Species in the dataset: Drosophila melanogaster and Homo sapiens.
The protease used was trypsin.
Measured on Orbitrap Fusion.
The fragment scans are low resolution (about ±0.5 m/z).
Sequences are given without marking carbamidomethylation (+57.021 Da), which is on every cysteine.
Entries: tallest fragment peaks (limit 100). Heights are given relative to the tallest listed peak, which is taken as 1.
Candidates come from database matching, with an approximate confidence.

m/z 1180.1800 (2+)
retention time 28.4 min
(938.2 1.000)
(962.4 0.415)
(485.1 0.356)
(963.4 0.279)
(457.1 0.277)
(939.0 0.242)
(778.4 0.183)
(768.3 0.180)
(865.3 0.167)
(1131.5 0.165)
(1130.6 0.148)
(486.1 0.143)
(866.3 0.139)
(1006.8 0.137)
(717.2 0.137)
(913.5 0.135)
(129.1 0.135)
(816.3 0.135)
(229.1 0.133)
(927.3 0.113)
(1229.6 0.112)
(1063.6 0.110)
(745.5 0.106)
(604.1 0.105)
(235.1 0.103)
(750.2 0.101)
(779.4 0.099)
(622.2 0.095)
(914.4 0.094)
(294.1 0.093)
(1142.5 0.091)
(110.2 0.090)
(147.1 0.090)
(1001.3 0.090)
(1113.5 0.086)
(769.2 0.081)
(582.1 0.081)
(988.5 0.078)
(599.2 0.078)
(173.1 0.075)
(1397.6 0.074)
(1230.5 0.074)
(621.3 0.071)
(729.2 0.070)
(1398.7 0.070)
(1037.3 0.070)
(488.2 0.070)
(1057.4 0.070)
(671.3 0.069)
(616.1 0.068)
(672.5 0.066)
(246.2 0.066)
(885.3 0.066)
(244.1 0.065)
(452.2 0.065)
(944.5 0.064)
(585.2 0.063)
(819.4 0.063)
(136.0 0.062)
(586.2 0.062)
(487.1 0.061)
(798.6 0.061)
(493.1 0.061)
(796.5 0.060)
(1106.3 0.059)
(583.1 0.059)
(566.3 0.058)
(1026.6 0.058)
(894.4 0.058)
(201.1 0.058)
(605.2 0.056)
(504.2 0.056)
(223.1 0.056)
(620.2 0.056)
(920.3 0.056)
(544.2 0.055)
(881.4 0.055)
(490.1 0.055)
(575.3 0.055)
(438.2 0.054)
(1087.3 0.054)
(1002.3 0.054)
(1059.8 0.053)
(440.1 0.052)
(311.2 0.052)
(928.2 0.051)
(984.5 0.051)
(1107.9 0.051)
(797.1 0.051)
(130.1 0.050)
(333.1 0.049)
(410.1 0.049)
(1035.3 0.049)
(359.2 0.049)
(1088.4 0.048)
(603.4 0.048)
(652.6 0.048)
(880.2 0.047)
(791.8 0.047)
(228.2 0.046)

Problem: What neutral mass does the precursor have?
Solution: From (m/z − 1.00728) × 2 we get 2358.345 Da.

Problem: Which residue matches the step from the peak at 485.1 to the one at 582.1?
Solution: Spacing 97.0 -> proline (P), residue mass 97.1.

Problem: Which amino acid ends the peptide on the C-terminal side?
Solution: Residue: lysine (K).

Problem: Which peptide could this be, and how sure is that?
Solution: SFLHPPVPIVAAPAPPPPSQIVK 99%

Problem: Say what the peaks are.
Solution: 938.2 -> y19^2, 962.4 -> y9, 485.1 -> b4, 963.4 -> y9 iso1, 457.1 -> a4, 778.4 -> b7, 768.3 -> y7, 865.3 -> y8, 1130.6 -> y11, 486.1 -> b4 iso1, 1006.8 -> y20^2, 129.1 -> y1-H2O, 229.1 -> y2-NH3, 1229.6 -> b12, 1063.6 -> y21^2, 235.1 -> b2, 779.4 -> b7 iso1, 147.1 -> y1, 1113.5 -> y11-NH3, 769.2 -> y7 iso1, 582.1 -> b5, 988.5 -> b9, 1397.6 -> b14, 1230.5 -> b12 iso1, 1398.7 -> b14 iso1, 671.3 -> y6, 246.2 -> y2, 944.5 -> y9-H2O, 359.2 -> y3, 228.2 -> y2-H2O

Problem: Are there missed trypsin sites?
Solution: No missed cleavages.

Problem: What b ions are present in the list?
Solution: b2, b4, b5, b7, b9, b12 and b14.